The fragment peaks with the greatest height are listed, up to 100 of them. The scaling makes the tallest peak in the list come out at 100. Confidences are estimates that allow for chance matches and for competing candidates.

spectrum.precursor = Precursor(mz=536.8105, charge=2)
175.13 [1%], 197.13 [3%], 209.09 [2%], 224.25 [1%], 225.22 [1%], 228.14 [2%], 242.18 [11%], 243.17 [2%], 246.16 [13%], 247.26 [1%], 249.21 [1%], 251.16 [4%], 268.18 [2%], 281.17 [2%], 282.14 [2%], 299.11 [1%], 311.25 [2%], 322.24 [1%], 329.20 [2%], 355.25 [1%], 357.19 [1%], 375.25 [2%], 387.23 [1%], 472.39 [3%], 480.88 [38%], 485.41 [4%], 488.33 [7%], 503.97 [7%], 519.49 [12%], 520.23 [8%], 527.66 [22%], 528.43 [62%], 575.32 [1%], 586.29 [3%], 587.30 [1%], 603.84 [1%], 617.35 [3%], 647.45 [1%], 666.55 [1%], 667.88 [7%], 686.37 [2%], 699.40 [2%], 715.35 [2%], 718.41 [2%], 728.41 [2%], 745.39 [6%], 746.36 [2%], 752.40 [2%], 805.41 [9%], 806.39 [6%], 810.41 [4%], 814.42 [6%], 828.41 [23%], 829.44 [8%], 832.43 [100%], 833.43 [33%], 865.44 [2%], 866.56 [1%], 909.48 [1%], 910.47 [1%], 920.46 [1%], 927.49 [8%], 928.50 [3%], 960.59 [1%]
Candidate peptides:
* R[+6.0201]LVEVDSSR[+6.0201]: 45%
Observed mass: 1071.606 Da
Peaks accounted for: [(251.16, "y2-NH3"), (268.18, "y2"), (527.66, "precursor-H2O 2+"), (586.29, "b5-NH3"), (587.30, "b5-NH3 isotope"), (718.41, "b6"), (805.41, "b7"), (806.39, "b7 isotope")]

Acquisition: Sample source (organism): Homo sapiens. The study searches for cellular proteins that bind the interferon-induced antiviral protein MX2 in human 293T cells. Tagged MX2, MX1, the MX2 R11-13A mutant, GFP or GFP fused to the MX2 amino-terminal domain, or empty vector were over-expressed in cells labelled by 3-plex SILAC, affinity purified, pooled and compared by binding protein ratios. Recorded for this sample: strain: 293T; material: cell lysate; extract: streptavidin affinity purification. Peptides were generated by digestion with trypsin. MS instrument: LTQ Orbitrap Velos. Fragment masses are of low resolution, good to about 0.5 m/z.